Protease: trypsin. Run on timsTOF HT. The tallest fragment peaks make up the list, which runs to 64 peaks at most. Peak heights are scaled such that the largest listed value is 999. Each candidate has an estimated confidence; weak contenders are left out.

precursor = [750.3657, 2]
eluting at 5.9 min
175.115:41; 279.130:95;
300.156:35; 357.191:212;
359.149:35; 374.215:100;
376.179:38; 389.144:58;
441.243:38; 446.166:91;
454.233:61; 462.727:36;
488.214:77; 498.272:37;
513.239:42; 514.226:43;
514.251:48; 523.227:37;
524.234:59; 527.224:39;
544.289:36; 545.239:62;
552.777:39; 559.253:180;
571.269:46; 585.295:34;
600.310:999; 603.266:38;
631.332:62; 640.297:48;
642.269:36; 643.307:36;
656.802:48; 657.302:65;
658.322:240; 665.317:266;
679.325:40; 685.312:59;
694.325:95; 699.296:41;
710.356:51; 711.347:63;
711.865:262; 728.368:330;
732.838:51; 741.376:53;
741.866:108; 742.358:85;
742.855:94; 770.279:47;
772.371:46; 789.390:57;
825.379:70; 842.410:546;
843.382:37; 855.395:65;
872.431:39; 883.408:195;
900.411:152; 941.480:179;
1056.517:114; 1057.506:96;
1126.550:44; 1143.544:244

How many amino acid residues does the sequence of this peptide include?
A total of 13 residues.

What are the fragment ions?
374.215,y3
600.310,y5
728.368,y6
842.410,y7
941.480,y8
1056.517,y9
1143.544,y10
665.317,y11^2+
357.191,b3
559.253,b5
658.322,b6
772.371,b7
900.411,b8
710.356,y6-18
711.347,y6-17
825.379,y7-17
462.727,y8-17^2+
656.802,y11-17^2+
685.312,y12-17^2+
640.297,b6-18
883.408,b8-17
872.431,a8
741.866,precursor-17^2+
389.144,WSD internal
446.166,GWSD internal
488.214,WSDV internal
657.302,y11-17^2+ isotope

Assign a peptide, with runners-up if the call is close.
{"LGWSDVNQPEAQR": "99%"}

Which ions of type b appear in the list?
b3, b5, b6, b7 and b8.

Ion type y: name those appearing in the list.
y3, y5, y6, y7, y8, y9, y10 and y11.

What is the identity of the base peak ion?
m/z 600.310 represents y5, namely the last 5 residues (PEAQR), charge 1+.

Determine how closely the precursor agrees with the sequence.
Taking 750.3655 as the calculated m/z, the error equals +0.3 ppm.